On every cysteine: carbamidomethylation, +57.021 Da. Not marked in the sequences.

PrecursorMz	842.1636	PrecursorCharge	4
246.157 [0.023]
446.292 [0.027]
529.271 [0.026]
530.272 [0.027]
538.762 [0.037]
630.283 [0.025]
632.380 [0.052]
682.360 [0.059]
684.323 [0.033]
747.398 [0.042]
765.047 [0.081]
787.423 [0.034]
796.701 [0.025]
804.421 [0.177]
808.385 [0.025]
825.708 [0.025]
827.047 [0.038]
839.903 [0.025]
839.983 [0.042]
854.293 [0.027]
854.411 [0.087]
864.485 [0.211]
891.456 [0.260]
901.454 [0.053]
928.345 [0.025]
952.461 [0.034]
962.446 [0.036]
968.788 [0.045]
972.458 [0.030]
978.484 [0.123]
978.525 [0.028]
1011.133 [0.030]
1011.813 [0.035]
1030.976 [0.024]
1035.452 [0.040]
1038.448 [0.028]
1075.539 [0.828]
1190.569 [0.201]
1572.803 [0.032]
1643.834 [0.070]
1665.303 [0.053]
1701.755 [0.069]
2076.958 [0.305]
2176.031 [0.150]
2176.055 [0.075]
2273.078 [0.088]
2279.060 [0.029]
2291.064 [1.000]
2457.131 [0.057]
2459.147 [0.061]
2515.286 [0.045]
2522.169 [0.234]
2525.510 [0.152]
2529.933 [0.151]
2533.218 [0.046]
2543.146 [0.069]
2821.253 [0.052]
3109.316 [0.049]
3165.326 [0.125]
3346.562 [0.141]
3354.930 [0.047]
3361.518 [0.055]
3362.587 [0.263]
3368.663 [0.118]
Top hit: NRPVSQPTSFALHHAASCDVDPSSGDSVSLAR
Reliability: good
Modifications: only the fixed ones | Formula: C140H221N45O50S | Monoisotopic mass: 3364.5855 Da | Mass error: +11.8 ppm | Matched intensity: 57% | Bond coverage: 14 of 31 | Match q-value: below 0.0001
Fragment annotation: 246.16: y2+ +AR, 632.38: y6+, 747.40: y7+ +D, 804.42: y8+ +G, 891.46: y9+ +S, 978.48: y10+ +S, 1075.54: y11+ +P, 1190.57: y12+ +D, 682.36: b6+, 1572.80: b14+, 1643.83: b15+ +A, 901.45: b17++ +AS, 2076.96: b19+ +CD, 2176.03: b20+ +V, 2291.06: b21+ +D, 796.70: b22+++ +P, 825.71: b23+++ +S, 2821.25: b27+, 529.27: y11-H2O++, 972.46: b18-H2O++, 2273.08: b21-H2O+, 2457.13: b23-H2O+

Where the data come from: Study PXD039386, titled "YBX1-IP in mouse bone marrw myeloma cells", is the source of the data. Source species: Mus musculus. Experimental condition: material: bone marrow myeloma cells; treatment: immunoprecipitation with anti-YBX1 antibody; extract: YBX1 immunoprecipitate, in-gel trypsin digest. The peptides come from proteins digested with trypsin. MS/MS on Q Exactive HF, fragmentation by CID.